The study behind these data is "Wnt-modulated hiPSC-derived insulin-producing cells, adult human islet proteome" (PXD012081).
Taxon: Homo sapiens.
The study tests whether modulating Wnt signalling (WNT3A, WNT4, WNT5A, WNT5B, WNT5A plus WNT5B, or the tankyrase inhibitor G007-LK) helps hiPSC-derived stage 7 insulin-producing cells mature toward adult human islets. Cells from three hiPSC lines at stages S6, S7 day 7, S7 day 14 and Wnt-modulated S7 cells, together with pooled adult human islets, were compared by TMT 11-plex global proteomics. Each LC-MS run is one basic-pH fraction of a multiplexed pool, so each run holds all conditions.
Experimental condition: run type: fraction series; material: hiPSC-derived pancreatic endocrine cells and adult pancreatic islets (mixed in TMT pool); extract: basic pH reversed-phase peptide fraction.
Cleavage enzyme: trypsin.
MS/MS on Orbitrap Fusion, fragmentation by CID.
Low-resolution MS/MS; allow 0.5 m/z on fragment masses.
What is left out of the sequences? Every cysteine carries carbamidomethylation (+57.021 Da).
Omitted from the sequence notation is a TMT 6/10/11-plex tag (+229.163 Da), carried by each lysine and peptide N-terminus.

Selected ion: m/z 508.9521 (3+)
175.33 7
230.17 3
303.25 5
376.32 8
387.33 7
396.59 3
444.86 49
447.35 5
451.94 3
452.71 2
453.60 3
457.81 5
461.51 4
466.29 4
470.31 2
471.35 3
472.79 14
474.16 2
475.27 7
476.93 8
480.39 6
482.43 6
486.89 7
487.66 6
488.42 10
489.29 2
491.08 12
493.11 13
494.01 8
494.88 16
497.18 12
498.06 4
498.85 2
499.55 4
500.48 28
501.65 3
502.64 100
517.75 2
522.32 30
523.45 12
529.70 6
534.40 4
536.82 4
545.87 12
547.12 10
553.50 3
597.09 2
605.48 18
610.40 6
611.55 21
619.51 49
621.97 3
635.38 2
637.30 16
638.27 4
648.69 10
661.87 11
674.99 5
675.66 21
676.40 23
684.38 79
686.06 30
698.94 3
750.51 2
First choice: GKEDDSFLR, 98%
Modified residues: only the fixed ones; Theoretical neutral mass: 1523.8350 Da; Explained intensity: 35%; Bond coverage: 4 of 8; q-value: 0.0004; Taxon: Homo sapiens; Measured neutral mass: 1523.834 Da
Marked peaks: b4²⁺ at 444.86 | b5²⁺ at 502.64 | y4 at 522.32 | y4 13C at 523.45 | b6²⁺ at 545.87 | b7²⁺ at 619.51 | y5 at 637.30 | y5 13C at 638.27